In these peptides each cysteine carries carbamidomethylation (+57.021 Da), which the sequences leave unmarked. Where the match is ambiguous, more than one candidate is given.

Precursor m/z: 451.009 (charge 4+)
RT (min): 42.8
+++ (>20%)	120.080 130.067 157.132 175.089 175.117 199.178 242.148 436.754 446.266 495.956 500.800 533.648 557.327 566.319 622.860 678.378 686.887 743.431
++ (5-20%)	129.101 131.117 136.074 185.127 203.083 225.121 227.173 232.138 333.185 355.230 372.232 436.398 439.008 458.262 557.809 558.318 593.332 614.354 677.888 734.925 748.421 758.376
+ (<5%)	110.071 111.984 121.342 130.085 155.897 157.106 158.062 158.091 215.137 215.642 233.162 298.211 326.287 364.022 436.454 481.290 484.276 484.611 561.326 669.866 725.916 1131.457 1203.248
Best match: MAILQIMKELNKRGR
Assignment confidence: almost certain, 99%
Intensity explained: 76%
Backbone bonds with an ion: 12 of 14
Species: Homo sapiens
Neutral mass: 1800.007 Da
Order not fixed by the main ion series: L10-K12
Labelled peaks: y1 = 175.117, y2 = 232.138, y3(3+) = 130.085, y6(2+) = 372.232, y7(2+) = 436.754, y8(2+) = 500.800, y9(2+) = 566.319, y10(2+) = 622.860, y11(2+) = 686.887, y11(3+) = 458.262, y12(2+) = 743.431, y12(3+) = 495.956, y13(3+) = 533.648, y14(3+) = 557.327, b2 = 203.083, y1-H2O = 157.106, y1-NH3 = 158.091, y9-NH3(2+) = 557.809, y11-H2O(2+) = 677.888, y11-NH3(2+) = 678.378, a2 = 175.089, int AI-CO = 157.132, int AI = 185.127, int IL-CO = 199.178, int IL = 227.173, int LQ = 242.148, int AIL = 298.211, int ILQ = 355.230

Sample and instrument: Source organism: Homo sapiens. Proteolytic enzyme: trypsin. The fragmentation method was HCD.